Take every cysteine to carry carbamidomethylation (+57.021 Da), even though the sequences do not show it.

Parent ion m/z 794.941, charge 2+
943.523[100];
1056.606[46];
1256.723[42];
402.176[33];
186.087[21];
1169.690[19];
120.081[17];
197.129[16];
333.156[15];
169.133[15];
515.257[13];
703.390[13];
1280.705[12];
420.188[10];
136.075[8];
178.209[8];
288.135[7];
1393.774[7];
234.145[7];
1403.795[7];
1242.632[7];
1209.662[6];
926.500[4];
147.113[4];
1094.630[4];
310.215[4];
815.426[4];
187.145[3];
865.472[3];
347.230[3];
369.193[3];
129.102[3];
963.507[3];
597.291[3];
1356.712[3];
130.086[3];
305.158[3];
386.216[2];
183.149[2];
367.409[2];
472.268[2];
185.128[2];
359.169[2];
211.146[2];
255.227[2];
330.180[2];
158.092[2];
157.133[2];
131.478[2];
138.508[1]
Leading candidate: (carb)-AAFSIIPDRLDLSK
Conf.: very likely, 90%
Molecular formula: C71H117N19O22
Monoisotopic mass: 1587.8621 Da
Stretches of unproven order: A1-A2, P7-D11
Ion assignments:
immonium F 120.081
y1-H2O 129.102
y1-NH3 130.086
y1 147.113
a2 158.092
int IP-CO 183.149
b2 186.087
int IP 211.146
y2 234.145
a3 305.158
b3 333.156
y3 347.230
b4-H2O 402.176
b4 420.188
y8^2+ 472.268
b5-H2O 515.257
y8-NH3 926.500
y8 943.523
y9 1056.606
y10 1169.690
y11 1256.723
y12 1403.795

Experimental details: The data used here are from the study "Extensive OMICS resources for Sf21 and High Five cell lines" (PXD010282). Species listed for the study: Spodoptera frugiperda and Trichoplusia ni. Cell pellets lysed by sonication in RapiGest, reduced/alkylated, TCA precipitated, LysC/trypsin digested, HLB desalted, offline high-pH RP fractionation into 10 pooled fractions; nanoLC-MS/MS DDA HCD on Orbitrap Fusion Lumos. The sample: strain: High Five; material: cells; extract: tryptic peptides, high pH reversed-phase prefractionated; method: MaxQuant Andromeda peak list, HCD FTMS. Proteolysis: trypsin. The software merged each recognised isotope cluster into one peak at charge 1.